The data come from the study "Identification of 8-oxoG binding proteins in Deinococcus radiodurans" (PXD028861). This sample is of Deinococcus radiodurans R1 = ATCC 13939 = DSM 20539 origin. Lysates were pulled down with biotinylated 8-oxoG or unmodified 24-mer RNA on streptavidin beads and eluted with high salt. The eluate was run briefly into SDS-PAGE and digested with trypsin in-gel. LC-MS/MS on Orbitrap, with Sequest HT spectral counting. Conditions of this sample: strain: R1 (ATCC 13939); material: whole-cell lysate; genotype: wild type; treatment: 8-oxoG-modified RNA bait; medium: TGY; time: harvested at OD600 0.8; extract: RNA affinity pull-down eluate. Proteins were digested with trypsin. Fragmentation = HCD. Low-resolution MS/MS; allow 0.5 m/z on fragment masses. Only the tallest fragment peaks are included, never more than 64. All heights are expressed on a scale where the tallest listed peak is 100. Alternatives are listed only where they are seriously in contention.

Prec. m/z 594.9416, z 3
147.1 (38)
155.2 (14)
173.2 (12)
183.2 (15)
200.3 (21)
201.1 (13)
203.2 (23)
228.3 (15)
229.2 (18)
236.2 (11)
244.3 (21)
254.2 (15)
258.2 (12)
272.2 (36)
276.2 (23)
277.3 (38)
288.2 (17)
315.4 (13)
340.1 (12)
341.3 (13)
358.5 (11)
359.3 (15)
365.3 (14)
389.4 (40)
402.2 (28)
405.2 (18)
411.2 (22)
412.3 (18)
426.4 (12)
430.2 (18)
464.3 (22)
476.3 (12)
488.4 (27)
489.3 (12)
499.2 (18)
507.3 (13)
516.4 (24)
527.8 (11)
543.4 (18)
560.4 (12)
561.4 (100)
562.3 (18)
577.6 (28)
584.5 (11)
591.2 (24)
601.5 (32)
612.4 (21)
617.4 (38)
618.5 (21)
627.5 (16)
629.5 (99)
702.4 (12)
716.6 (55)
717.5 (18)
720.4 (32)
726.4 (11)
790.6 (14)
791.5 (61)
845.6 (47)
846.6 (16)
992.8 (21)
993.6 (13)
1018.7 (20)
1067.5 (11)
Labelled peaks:
147.1,y1
258.2,b2-H2O or y2-H2O
276.2,y2 or b2
389.4,y3
405.2,b3
476.3,b4
488.4,y4
591.2,b5
617.4,y5
716.6,y6
717.5,y6 M+1
720.4,b6
791.5,b7
845.6,y7
846.6,y7 M+1
1067.5,b9
Putative peptide: M(ox)QEADEAFEVEVLEK - 0.99
PTMs: oxidation on M1
Elemental formula: C76H119N17O30S
Error: +0.0 ppm
Share of listed intensity explained: 32%
Backbone bonds with an ion: 11 of 14
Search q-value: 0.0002
From protein: Small ribosomal subunit protein bS1 (DR_1983, Q9RSY6)
Protein positions: 207-221
Precursor neutral mass: 1781.803 Da